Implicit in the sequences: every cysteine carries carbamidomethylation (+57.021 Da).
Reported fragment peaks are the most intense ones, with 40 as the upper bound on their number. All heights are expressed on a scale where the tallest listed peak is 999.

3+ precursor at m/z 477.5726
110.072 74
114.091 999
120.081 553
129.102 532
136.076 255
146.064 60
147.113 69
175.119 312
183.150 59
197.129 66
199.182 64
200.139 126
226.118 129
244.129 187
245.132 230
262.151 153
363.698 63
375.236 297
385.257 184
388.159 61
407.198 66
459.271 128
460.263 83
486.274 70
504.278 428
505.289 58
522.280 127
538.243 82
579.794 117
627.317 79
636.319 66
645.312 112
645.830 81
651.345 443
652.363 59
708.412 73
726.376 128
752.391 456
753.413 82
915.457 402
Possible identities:
1. [Acetyl]-VMDKYTFELSR, almost certain
PTMs: acetylation on the N-terminus; Formula: C64H99N15O20S; Calculated monoisotopic mass: 1429.6912 Da; Precursor mass error: +3.4 ppm; Matched intensity: 67%; Cleavages seen: 10 of 10; Taxon: Homo sapiens; Stretches of unproven order: none
Fragment assignments:
114.091	a1
120.081	immonium F
136.076	immonium Y
175.119	y1
244.129	y4-NH3 2+
245.132	a2
262.151	y2
375.236	y3
504.278	y4
522.280	y8 2+
579.794	y9 2+
645.312	y10 2+
651.345	y5
752.391	y6
915.457	y7

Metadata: Sample origin: Homo sapiens. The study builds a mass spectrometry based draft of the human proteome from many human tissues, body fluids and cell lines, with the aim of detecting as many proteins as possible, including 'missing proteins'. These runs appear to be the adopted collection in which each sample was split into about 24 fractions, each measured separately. The proteins underwent trypsin digestion. The method of fragmentation was HCD.